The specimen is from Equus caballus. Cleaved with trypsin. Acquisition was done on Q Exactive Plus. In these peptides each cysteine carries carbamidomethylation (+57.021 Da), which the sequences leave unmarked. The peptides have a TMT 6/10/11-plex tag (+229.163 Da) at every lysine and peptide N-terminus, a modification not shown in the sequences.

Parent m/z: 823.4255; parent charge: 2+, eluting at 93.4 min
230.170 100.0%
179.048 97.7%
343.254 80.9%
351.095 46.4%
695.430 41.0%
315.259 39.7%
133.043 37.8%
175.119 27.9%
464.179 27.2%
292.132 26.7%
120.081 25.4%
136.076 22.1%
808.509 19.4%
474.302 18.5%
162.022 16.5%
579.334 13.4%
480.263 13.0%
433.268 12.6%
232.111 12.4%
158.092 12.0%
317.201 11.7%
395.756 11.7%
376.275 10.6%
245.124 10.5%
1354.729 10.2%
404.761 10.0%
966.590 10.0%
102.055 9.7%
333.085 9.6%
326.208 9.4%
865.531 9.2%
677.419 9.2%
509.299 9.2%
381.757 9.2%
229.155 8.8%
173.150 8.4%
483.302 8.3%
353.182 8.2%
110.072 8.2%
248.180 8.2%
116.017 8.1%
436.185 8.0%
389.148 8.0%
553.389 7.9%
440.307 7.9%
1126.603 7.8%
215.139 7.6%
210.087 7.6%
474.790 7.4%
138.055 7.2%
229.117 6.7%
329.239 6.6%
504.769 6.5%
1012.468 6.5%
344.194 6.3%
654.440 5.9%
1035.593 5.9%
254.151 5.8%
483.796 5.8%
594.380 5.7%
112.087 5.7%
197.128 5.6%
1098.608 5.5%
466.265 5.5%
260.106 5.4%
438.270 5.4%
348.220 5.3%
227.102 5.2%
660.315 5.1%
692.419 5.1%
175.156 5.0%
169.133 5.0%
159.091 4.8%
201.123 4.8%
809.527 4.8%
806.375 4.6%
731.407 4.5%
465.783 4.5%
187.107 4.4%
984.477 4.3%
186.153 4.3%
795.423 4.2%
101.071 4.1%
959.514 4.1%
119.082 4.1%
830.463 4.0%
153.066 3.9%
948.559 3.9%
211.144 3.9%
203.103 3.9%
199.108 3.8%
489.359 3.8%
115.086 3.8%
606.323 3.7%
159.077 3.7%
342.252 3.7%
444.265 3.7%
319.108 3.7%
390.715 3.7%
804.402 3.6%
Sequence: LPPGTIGTCVELC
Confidence in the match: high, 99%
Modifications: only the fixed ones | Chemical formula: C68[13C]4H121N16[15N]O22S2 | Share of listed intensity explained: 45% | Backbone bonds with an ion: 10 of 12 | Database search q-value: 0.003 | Observed mass: 1644.836 Da | Cleavage: one end was not made by the enzyme | Order not shown by the fragments: P3-G4, V10-E11
Peak assignments: 102.055 imm. E, 133.043 imm. C(cam), 179.048 y1, 230.170 whole tag, 292.132 y2, 315.259 a1, 319.108 GTC internal, 343.254 b1, 353.182 PPGT internal, 389.148 CVE internal, 440.307 b2, 466.265 PPGTI internal, 594.380 b4, 677.419 b5-H2O, 695.430 b5, 808.509 b6, 865.531 b7, 948.559 b8-H2O, 966.590 b8, 1126.603 b9, 1354.729 b11